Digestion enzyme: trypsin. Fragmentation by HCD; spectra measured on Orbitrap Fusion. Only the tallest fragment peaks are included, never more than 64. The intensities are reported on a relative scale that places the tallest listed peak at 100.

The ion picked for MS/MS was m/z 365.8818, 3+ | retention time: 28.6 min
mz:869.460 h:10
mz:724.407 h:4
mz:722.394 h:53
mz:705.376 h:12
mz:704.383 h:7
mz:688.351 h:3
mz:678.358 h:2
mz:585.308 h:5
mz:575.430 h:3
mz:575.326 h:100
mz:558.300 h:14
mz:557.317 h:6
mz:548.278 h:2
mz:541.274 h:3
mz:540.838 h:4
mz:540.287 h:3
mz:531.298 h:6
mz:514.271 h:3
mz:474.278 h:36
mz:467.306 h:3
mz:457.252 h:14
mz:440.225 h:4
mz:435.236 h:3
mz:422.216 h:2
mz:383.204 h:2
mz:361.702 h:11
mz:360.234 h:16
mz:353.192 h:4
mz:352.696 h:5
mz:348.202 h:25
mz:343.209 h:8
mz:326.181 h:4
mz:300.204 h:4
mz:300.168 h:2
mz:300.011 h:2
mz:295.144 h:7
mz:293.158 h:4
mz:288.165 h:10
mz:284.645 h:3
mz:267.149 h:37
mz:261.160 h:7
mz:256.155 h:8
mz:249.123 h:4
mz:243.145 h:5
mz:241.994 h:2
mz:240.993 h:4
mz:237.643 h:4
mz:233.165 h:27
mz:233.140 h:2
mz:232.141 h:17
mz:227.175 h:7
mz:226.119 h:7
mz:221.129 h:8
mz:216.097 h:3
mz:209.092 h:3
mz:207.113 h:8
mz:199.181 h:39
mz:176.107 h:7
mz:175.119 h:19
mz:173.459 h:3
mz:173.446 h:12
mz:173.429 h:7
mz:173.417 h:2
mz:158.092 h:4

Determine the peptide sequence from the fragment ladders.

Precursor neutral mass is 1094.624 Da (m/z 365.8818, charge state 3+).

We read the y series from the C-terminus, starting from water plus a proton (19.018):
y1 175.119: +156.101 = R
y2 232.141: +57.022 = G
y3 360.234: +128.093 = K
y4 474.278: +114.044 = N
y5 575.326: +101.048 = T
y6 722.394: +147.068 = F
y7 869.460: +147.066 = F
Delta mass, final y ion to intact peptide (MH+): 226.17 = tentatively L/I + L/I

From these steps alone: [226.17 Da]FFTNKGR.

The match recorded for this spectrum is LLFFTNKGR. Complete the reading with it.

The gap of 226.17 is LL, calculated 226.168.
Calculated mass 1094.624 Da; observed 1094.624 Da.

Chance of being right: 99%
Matched peaks:
y1 +R: 175.119
y2 +G: 232.141
y3 +K: 360.234
y4 +N: 474.278
y4^2+: 237.643
y5 +T: 575.326
y5^2+: 288.165
y6 +F: 722.394
y6^2+: 361.702
y7 +F: 869.460
y7^2+: 435.236
b2 +LL: 227.175
y1-NH3: 158.092
y3-NH3: 343.209
y4-NH3: 457.252
y5-H2O: 557.317
y5-NH3: 558.300
y6-H2O: 704.383
y6-H2O^2+: 352.696
a2: 199.181
TN internal: 216.097
FT-CO internal: 221.129
LF-CO internal: 233.165
NK internal: 243.145
FT internal: 249.123
LF internal: 261.160
FF-CO internal: 267.149
FF internal: 295.144
NKG internal: 300.168